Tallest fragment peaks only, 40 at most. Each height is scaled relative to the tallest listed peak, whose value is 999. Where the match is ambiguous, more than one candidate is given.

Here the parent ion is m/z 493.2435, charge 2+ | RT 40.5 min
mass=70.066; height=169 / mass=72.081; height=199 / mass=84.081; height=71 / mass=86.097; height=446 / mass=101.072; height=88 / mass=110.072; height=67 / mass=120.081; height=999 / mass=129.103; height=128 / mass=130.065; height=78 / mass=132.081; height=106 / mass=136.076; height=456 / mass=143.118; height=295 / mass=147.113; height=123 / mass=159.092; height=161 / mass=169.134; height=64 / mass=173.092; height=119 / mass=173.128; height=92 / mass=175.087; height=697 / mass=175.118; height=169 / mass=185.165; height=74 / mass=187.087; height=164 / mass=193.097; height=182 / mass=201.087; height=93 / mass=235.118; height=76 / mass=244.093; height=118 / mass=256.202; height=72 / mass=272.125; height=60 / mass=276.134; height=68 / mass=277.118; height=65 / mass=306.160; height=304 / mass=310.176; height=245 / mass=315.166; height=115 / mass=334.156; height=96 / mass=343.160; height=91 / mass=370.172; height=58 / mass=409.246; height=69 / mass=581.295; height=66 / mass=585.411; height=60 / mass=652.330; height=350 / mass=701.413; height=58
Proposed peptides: {"FWAGDVYK": 0.99}
PTMs: none
Molecular formula: C49H64N10O12
Calculated mass: 984.4705 Da
Measured neutral mass: 984.472 Da
Order not fixed by the main ion series: F1-W2, G4-D5
Matched peaks:
- 147.11: y_1
- 310.18: y_2
- 409.25: y_3
- 581.30: y_5
- 652.33: y_6
- 334.16: b_2
- 129.10: y_1-H2O
- 306.16: a_2
- 244.09: int AGD
- 272.13: int GDV
- 343.16: int AGDV
- 72.08: imm V
- 84.08: imm K-NH3
- 120.08: imm F
- 136.08: imm Y
- 159.09: imm W

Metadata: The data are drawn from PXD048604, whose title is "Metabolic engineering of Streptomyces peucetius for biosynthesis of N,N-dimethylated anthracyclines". Origin (species): Streptomyces peucetius subsp. caesius. Digestion of the proteins employed trypsin. Instrument: Q Exactive HF, HCD.